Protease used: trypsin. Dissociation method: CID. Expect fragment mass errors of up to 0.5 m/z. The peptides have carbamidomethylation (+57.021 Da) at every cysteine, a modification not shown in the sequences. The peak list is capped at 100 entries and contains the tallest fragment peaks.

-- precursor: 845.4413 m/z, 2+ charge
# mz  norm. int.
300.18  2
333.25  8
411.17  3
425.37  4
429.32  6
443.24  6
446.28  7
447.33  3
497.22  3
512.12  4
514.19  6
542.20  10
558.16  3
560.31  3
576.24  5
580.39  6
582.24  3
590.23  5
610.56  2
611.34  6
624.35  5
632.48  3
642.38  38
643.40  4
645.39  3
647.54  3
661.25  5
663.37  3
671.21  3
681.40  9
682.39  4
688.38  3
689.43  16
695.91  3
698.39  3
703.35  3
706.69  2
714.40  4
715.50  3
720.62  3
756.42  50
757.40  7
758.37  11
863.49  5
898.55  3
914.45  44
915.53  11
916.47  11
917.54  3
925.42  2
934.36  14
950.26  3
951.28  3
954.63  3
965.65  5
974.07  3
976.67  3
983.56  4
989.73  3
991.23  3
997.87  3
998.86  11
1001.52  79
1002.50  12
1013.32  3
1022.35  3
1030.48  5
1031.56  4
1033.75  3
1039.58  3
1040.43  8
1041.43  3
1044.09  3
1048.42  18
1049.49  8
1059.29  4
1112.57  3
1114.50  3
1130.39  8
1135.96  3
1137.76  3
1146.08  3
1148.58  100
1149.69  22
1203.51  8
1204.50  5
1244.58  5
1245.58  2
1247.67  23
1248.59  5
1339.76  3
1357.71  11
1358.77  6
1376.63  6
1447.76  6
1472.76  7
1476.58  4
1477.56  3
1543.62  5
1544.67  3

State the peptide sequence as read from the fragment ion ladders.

The precursor appears at m/z 845.4413 with charge 2+; its neutral mass is 1688.868 Da.

For the y series, read from the C-terminus and start from water plus a proton (19.018):
y? 333.25: +314.23 = a gap (could be K/Q + W, in either order)
y? 446.28: +113.03 = L/I
y? 642.38: +196.10 = a gap (could be P + V, in either order)
y? 756.42: +114.04 = N
y? 914.45: +158.03 = a gap (could be A + S, or G + T, in either order)
y? 1001.52: +87.07 = S
y? 1148.58: +147.06 = F
y? 1247.67: +99.09 = V
y? 1376.63: +128.96 = E
y? 1447.76: +71.13 = A
From the last y ion up to MH+: 242.12 = a gap (could be E + L/I, or K/Q + N, in either order)

b ladder, read from the N-terminal end, beginning with a proton (1.007):
b? 443.24: +442.23 = residues left unassigned
b? 542.20: +98.96 = V
b? 689.43: +147.23 = F
b? 863.49: +174.06 = maybe S + S
b? 934.36: +70.87 = A
b? 1048.42: +114.06 = N
b? 1244.58: +196.16 = a gap (could be P + V, in either order)
b? 1357.71: +113.13 = L/I
b? 1472.76: +115.05 = D
Between the last b ion and the whole peptide (MH+ - H2O): 199.10 = a gap (could be A + K/Q, in either order)

From b 863.49, y 914.45 and the neutral mass: 87.06 = S

From these steps alone: (242.12 Da)AEVFSSAN(196.16 Da)LD(199.10 Da). Leu and Ile weigh the same, so both are written L.

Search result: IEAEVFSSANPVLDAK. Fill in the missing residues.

242.12 = IE (calculated 242.127)
196.16 = PV (calculated 196.121)
199.10 = AK (calculated 199.132)
Total: 1688.862 Da calculated, 1688.868 Da from the precursor.

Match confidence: 99%
Assigned peaks:
333.25: y3
429.32: y4-17
443.24: b4
446.28: y4
514.19: a5
542.20: b5
642.38: y6
643.40: y6 M+1
661.25: a6
689.43: b6
756.42: y7
757.40: y7 M+1
758.37: b7-18
863.49: b8
914.45: y9
915.53: y9 M+1
934.36: b9
983.56: y10-18
1001.52: y10
1002.50: y10 M+1
1030.48: b10-18
1048.42: b10
1049.49: b10 M+1
1148.58: y11
1149.69: y11 M+1
1244.58: b12
1245.58: b12 M+1
1247.67: y12
1248.59: y12 M+1
1339.76: b13-18
1357.71: b13
1376.63: y13
1447.76: y14
1472.76: b14